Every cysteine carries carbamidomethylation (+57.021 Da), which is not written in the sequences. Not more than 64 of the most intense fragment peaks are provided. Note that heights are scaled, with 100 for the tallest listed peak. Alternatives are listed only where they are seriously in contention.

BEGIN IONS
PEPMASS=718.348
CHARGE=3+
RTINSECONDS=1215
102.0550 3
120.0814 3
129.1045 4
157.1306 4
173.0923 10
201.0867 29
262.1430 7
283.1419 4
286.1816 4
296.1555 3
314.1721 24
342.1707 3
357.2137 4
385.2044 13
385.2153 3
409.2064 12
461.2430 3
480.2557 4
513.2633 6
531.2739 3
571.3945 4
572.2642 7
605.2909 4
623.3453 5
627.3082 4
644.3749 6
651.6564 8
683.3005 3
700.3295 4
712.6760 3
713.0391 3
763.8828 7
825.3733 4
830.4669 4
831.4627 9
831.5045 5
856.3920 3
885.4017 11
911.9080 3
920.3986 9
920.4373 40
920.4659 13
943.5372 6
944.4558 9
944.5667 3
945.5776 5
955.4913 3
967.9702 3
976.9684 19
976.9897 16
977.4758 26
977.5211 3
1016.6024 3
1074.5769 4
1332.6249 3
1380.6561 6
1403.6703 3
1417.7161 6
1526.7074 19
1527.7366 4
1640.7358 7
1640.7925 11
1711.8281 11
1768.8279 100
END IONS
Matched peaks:
102.0550 imm. E
120.0814 imm. F
173.0923 a2
201.0867 b2
262.1430 y2
283.1419 internal-ANP
286.1816 a3
296.1555 b3-H2O
314.1721 b3
357.2137 a4
385.2044 b4
409.2064 y3
513.2633 b6
572.2642 y4
605.2909 b12^2
627.3082 b7
651.6564 y17^3
683.3005 y5-NH3
700.3295 y5
712.6760 p-NH3^3
856.3920 y14^2
911.9080 y16-NH3^2
920.4373 y16^2
944.4558 y7
967.9702 y17-H2O^2
976.9684 y17^2
977.4758 y17^2 isotope
1526.7074 y12
1640.7925 y13
1711.8281 y14
1768.8279 y15
Suggested sequence: AELAGANPAEREPFQYFDK
Estimated confidence: 99%
Formula: C97H141N25O31
Monoisotopic mass: 2152.0225 Da
Explained intensity: 70%
Bond coverage: 11 of 18
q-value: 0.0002
Precursor neutral mass: 2152.022 Da
Order taken from the database: A1-E2, P8-E12, P13-F14, D18-K19

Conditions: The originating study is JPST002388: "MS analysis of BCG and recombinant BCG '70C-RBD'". The study checks expression of a recombinant fusion protein (MPB70 C-terminal region with the SARS-CoV-2 spike receptor-binding domain) in Mycobacterium bovis BCG. Culture filtrate and cell lysate of parental BCG and recombinant BCG 70C-RBD were separated by SDS-PAGE, and bands near 40 and 60 kDa were analysed by LC-MS/MS. Sauton medium cultures; culture filtrate and cell lysate separated by SDS-PAGE; 40 and 60 kDa bands excised, reduced, alkylated, in-gel trypsin digestion; nanoLC on TripleTOF 5600+ in data-dependent mode. The sample: organism: Mycobacterium bovis BCG; medium: Sauton medium; extract: SDS-PAGE gel band, in-gel trypsin digest. The proteins were cleaved with trypsin. Instrument | TripleTOF 5600.